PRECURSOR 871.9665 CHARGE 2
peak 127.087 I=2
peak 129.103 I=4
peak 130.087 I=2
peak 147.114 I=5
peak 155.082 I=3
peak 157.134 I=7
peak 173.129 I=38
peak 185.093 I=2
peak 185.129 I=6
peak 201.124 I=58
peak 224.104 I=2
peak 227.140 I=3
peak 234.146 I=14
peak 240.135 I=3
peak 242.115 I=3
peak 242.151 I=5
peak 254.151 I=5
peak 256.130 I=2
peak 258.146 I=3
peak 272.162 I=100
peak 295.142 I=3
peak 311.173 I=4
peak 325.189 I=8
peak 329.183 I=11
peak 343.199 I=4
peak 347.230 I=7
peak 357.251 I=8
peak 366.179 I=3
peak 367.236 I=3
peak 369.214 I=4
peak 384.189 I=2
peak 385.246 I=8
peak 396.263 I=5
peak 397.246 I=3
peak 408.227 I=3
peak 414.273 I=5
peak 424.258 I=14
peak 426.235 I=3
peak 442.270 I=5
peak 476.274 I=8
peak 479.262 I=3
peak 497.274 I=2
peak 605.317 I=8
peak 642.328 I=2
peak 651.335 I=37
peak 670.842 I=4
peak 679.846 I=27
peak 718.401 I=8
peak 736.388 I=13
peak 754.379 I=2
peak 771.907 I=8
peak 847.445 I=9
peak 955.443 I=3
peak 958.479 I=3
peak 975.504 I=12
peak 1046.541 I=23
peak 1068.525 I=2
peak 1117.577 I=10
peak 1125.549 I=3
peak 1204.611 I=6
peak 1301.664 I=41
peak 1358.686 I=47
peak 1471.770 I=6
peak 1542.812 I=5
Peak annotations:
y1 147.114
y2 234.146
y3 347.230
y4 476.274
y5 605.317
y6 718.401
y7 847.445
y8 975.504
y9 1046.541
y10 1117.577
y11 1204.611
y12 1301.664
y12^2 651.335
y13 1358.686
y13^2 679.846
y14 1471.770
y14^2 736.388
y15 1542.812
y15^2 771.907
b2 201.124
b3 272.162
b4 385.246
b5 442.270
y1-H2O 129.103
y1-NH3 130.087
y8-NH3 958.479
y12-H2O^2 642.328
y13-H2O^2 670.842
b3-H2O 254.151
b4-H2O 367.236
b5-H2O 424.258
a2 173.129
a4 357.251
a5 414.273
internal GP-CO 127.087
internal GP 155.082
internal AL-CO 157.134
internal PS 185.093
internal AL 185.129
internal GPS-H2O 224.104
internal GPS 242.115
internal ALG 242.151
internal PSA 256.130
Ranking:
- TVALGPSAAQELEELSK - 0.99
Chemical formula: C75H127N19O28
Calculated mass: 1741.9098 Da
Bonds covered: 15 of 16
Protein match: Calcium-activated chloride channel regulator 1 (CLCA1, A8K7I4)
Position in protein: 434-450
Order taken from the database: T1-V2

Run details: The sample was prepared from Homo sapiens. Sample details: material: colorectal tissue, microdissected cells (FFPE); clinical group: adenoma. Spectra were acquired by HCD fragmentation.